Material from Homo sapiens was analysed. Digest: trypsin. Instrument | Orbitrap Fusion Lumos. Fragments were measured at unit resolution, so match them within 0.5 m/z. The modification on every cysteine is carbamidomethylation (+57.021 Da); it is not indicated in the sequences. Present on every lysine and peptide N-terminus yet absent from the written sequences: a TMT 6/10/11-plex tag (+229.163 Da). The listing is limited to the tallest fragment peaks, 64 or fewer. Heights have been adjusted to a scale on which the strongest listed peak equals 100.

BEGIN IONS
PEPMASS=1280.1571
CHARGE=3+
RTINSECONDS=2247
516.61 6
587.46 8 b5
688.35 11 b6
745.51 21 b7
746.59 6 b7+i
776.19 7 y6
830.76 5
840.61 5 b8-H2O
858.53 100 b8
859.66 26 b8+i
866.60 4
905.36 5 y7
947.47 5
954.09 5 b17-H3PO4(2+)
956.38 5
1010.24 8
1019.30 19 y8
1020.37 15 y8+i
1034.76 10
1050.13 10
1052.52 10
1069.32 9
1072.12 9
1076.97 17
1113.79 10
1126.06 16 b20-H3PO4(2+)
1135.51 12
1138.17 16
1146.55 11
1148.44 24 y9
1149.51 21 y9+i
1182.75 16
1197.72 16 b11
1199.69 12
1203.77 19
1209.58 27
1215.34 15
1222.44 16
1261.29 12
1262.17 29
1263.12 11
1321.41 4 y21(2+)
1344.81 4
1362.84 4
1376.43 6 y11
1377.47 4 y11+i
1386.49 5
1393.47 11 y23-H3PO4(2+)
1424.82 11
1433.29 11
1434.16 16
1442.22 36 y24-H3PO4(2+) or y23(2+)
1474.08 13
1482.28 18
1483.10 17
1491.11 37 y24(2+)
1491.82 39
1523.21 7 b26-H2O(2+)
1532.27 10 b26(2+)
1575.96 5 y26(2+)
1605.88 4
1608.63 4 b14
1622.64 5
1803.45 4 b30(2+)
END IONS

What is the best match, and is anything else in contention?
GASAATGIPLES(+79.97)DEDS(+79.97)NDNDNDIENENCMHTN
Probability correct: 99%

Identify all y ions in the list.
y6, y7, y8, y9, y11, y21, y24 and y26.

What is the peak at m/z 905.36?
m/z 905.36 is y7: the last 7 residues (ENCMHTN), charge 1+.

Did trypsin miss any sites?
It has none.

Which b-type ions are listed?
b5, b6, b7, b8, b11, b14, b26 and b30.